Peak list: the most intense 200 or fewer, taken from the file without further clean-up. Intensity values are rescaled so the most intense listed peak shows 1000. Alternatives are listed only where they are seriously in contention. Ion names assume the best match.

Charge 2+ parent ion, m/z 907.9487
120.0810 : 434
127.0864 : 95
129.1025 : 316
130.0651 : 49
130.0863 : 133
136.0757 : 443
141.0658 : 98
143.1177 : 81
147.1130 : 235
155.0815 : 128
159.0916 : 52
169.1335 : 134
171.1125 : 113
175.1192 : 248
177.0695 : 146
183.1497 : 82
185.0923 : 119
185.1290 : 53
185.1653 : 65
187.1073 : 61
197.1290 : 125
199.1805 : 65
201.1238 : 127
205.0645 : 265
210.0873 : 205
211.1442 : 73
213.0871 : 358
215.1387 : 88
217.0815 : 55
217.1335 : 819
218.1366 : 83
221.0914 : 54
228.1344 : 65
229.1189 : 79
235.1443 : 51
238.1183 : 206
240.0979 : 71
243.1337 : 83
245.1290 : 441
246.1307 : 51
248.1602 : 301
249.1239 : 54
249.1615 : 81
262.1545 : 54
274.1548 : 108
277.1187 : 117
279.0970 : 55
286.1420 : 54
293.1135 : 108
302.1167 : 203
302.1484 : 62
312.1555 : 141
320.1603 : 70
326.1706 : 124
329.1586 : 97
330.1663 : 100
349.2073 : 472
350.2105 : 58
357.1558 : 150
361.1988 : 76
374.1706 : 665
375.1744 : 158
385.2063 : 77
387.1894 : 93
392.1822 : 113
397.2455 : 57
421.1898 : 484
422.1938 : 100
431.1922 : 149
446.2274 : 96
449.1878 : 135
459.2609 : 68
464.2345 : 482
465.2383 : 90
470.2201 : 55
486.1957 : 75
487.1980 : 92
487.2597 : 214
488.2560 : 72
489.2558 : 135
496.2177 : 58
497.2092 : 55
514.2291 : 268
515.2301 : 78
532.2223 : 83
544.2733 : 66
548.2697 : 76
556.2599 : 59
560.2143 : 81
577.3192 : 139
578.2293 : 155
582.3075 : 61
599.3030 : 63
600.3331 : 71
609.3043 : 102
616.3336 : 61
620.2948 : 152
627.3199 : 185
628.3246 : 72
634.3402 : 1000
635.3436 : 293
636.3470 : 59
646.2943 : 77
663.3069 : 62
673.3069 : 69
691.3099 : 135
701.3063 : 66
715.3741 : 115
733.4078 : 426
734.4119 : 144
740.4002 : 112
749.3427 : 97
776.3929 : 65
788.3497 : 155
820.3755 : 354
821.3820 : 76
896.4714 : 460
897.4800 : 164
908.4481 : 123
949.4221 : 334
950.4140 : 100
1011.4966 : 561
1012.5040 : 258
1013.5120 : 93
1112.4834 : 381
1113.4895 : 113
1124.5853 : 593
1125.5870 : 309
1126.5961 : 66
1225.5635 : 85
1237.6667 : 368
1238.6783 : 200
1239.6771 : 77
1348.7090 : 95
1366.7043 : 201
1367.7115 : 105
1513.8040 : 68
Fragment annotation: 120.08 (F immonium) | 127.09 (internal GP-CO) | 129.10 (y1-H2O) | 130.09 (y1-NH3) | 136.08 (Y immonium) | 141.07 (b2-CH4SO) | 143.12 (internal GL-CO) | 147.11 (y1) | 155.08 (internal GP) | 171.11 (internal GL) | 177.07 (a2) | 201.12 (internal LD-CO) | 205.06 (b2) | 215.14 (internal EL-CO) | 217.08 (internal DT) | 217.13 (internal PF-CO) | 218.14 (internal PF-CO M+1) | 229.12 (internal LD) | 238.12 (b3-CH4SO) | 243.13 (internal EL) | 245.13 (internal PF) | 246.13 (internal PF M+1) | 248.16 (y2) | 249.12 (internal FE-CO) | 249.16 (y2 M+1) | 277.12 (internal FE) | 279.10 (internal DY) | 286.14 (internal GLD) | 302.12 (b3) | 302.15 (internal GPF) | 312.16 (internal LDT-H2O) | 320.16 (internal YVG) | 330.17 (internal LDT) | 349.21 (y3) | 350.21 (y3 M+1) | 374.17 (internal PFE) | 375.17 (internal PFE M+1) | 385.21 (internal VGLD) | 387.19 (internal GLDT) | 392.18 (internal LDY) | 421.19 (a4) | 422.19 (a4 M+1) | 431.19 (internal GPFE) | 446.23 (y4-H2O) | 449.19 (b4) | 464.23 (y4) | 465.24 (y4 M+1) | 514.23 (b5-CH4SO) | 515.23 (b5-CH4SO M+1) | 560.21 (b5-H2O) | 577.32 (y5) | 578.23 (b5) | 616.33 (y6-H2O) | 634.34 (y6) | 635.34 (y6 M+1) | 636.35 (y6 M+2) | 673.31 (b6-H2O) | 691.31 (b6) | 733.41 (y7) | 734.41 (y7 M+1) | 740.40 (b7-CH4SO) | 896.47 (y8) | 897.48 (y8 M+1) | 1011.50 (y9) | 1012.50 (y9 M+1) | 1013.51 (y9 M+2) | 1124.59 (y10) | 1125.59 (y10 M+1) | 1126.60 (y10 M+2) | 1237.67 (y11) | 1238.68 (y11 M+1) | 1239.68 (y11 M+2) | 1348.71 (y12-H2O) | 1366.70 (y12) | 1367.71 (y12 M+1)
Hits:
1. M[Oxidation]GPFELLDYVGLDTTK (confidence 0.99)
Explained intensity: 70%; Bonds covered: 14 of 15; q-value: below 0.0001; Protein: Hydroxyacyl-coenzyme A dehydrogenase, mitochondrial (Hadh, Q61425); Organism: Mus musculus; Precursor neutral mass: 1813.883 Da

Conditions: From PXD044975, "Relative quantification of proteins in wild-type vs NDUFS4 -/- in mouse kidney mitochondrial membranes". Sample source (organism): Mus musculus. The proteins underwent trypsin digestion. Setup: Q Exactive HF, HCD.